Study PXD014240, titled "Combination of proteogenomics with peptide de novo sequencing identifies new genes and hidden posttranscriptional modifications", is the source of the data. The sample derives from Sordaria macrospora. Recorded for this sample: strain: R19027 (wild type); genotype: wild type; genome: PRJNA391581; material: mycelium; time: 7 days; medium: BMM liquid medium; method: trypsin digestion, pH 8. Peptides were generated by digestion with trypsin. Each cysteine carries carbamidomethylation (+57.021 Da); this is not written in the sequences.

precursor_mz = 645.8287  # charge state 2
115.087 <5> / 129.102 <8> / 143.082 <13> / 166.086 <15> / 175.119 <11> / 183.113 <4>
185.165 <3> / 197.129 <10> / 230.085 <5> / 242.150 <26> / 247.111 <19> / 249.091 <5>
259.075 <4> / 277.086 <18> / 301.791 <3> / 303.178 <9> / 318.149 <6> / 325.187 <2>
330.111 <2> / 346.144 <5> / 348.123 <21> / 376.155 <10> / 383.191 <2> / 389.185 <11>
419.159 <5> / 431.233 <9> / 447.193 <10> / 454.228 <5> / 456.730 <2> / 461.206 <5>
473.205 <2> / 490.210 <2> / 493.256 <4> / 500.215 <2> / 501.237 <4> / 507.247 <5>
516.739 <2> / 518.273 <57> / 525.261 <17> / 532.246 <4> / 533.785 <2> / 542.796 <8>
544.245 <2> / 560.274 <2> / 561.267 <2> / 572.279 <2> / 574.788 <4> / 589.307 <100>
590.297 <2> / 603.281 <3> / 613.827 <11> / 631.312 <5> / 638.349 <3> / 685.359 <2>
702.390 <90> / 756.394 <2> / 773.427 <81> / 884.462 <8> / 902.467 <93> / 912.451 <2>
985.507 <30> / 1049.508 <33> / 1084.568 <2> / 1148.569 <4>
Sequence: AAVM(ox)EALASQQR
Confidence: near certain
Other contenders: none
Modified residues: oxidation on M4
Formula: C52H91N17O19S
Monoisotopic mass: 1289.6398 Da
Precursor mass error: +2.4 ppm
Share of listed intensity explained: 88%
Bonds covered: 10 of 11
Observed mass: 1289.643 Da
Labelled peaks: y1 (175.119); y2 (303.178); y3 (431.233); y4 (518.273); y5 (589.307); y6 (702.390); y7 (773.427); y8 (902.467); y9 (1049.508); y9++ (525.261); y10 (1148.569); y10++ (574.788); b2 (143.082); b3 (242.150); b4 (389.185); y4-NH3 (501.237); y5-NH3 (572.279); y6-NH3 (685.359); y7-NH3 (756.394); y8-H2O (884.462); y9-CH4SO (985.507); y9-CH4SO++ (493.256); y9-NH3++ (516.739); y10-CH4SO (1084.568); b4-CH4SO (325.187); b5-CH4SO (454.228); b5-H2O (500.215); b7-CH4SO (638.349); a2 (115.087); prec-CH4SO++ (613.827); internal-VM(ox) (247.111); internal-M(ox)E-CO (249.091); internal-M(ox)E-H2O (259.075); internal-M(ox)E (277.086); internal-AVM(ox) (318.149); internal-M(ox)EA-H2O (330.111); internal-M(ox)EA (348.123); internal-VM(ox)E (376.155); internal-AVM(ox)E (447.193); internal-M(ox)EAL (461.206)